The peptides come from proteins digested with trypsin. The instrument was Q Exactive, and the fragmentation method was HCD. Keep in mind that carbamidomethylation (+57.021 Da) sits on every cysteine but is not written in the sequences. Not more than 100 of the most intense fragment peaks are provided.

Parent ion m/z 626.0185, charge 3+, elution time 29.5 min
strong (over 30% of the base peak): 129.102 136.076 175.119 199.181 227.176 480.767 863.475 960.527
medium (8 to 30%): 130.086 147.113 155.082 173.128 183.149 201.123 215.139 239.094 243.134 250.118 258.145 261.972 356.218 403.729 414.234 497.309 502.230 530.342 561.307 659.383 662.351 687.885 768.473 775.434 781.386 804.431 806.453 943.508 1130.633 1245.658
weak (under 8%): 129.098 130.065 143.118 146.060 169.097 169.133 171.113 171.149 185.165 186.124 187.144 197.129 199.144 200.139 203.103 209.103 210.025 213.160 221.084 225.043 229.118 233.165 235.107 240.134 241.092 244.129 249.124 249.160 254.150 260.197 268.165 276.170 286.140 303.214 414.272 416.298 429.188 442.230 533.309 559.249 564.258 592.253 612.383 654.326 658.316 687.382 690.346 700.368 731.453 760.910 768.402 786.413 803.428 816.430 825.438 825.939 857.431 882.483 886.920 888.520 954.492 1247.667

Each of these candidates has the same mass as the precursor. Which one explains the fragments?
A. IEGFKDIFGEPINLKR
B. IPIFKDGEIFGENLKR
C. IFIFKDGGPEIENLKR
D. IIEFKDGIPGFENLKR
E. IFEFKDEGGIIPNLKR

Candidate D: IIEFKDGIPGFENLKR. The counts of b and y ions that match are 7 for A, 6 for B, 5 for C, 18 for D and 4 for E.

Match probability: 99%
Assignments: 960.527 (y8); 480.767 (y8(2+)); 199.181 (a2); 863.475 (y7); 175.119 (y1); 227.176 (b2); 659.383 (y5); 530.342 (y4); 155.082 (int(PG)); 1130.633 (y10); 243.134 (int(IE)); 806.453 (y6); 1245.658 (y11); 356.218 (b3); 414.234 (int(KDGI)); 943.508 (y8-17); 775.434 (a7); 403.729 (y6(2+)); 215.139 (int(IE-28)); 803.428 (b7); 816.430 (y14-18(2+)); 687.382 (y12(2+)); 244.129 (int(KD)); 303.214 (y2); 286.140 (int(DGI)); 143.118 (int(GI-28)); 825.939 (y14(2+) M+1); 276.170 (int(FK)); 825.438 (y14(2+)); 268.165 (int(GIP)); 200.139 (y3-17(2+)); 760.910 (y13(2+)); 416.298 (y3); 658.316 (int(PGFENL)); 171.113 (int(GI))